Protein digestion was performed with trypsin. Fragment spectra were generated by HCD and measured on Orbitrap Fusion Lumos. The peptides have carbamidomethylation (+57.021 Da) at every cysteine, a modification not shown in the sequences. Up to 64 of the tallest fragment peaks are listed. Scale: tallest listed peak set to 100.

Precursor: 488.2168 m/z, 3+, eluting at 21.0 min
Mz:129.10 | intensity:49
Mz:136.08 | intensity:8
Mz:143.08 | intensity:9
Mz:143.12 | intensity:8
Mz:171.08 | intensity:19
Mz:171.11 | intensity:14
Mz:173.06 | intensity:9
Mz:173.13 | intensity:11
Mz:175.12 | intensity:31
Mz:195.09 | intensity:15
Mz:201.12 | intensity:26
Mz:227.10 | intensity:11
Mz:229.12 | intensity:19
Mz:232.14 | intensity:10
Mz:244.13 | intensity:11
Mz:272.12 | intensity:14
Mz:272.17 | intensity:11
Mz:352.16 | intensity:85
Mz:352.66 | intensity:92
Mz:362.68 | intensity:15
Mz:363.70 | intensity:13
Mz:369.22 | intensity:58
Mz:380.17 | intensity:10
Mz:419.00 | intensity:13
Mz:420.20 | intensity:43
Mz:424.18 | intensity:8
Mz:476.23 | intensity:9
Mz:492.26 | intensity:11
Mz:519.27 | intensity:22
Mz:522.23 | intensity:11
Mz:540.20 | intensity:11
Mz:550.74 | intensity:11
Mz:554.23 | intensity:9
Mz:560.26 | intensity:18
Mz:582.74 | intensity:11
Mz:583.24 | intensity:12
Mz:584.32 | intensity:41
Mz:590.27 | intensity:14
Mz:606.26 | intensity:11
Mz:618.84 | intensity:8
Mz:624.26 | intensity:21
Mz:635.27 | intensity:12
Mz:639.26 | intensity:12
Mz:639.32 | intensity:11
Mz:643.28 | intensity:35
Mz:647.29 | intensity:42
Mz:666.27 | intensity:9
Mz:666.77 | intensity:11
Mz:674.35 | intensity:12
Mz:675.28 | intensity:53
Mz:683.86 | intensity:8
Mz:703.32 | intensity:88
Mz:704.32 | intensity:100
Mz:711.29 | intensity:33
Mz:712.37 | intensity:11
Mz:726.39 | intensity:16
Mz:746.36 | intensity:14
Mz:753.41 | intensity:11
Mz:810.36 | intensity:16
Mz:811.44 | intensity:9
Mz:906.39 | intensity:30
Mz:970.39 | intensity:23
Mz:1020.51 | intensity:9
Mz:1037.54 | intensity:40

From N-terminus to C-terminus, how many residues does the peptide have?
The peptide has 14 residues.

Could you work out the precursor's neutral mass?
It comes to 1461.629 Da, via (m/z − 1.00728) × 3.

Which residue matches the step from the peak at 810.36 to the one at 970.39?
Subtraction gives 160.03, which matches the residue mass of cysteine (C) with carbamidomethylation (160.03).

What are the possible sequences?
IGQGHCVSGM(ox)GMGR, probability 98%

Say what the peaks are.
143.12 is a2 | 171.11 is b2 | 175.12 is y1 | 232.14 is y2 | 244.13 is int VSG | 380.17 is int GQGH | 420.20 is y4 | 476.23 is b5-NH3 | 522.23 is b10^2+ | 550.74 is y11-CH4SO^2+ | 554.23 is y10^2+ | 560.26 is y6-CH4SO | 582.74 is y11^2+ | 583.24 is y11^2+ iso1 | 624.26 is y6 | 635.27 is b6-H2O | 643.28 is y13-CH4SO^2+ | 647.29 is y7-CH4SO | 666.27 is y13-H2O^2+ | 666.77 is y13-NH3^2+ | 675.28 is y13^2+ | 711.29 is y7 | 746.36 is y8-CH4SO | 810.36 is y8 | 906.39 is y9-CH4SO | 970.39 is y9
Apparently also in the isolation window: VEAKPEVQSQPPR (3+), giving 229.12 is b2 | 272.17 is y2 | 369.22 is y3 | 584.32 is y5 | 712.37 is y6 | 753.41 is b7 | 811.44 is y7 | 1037.54 is y9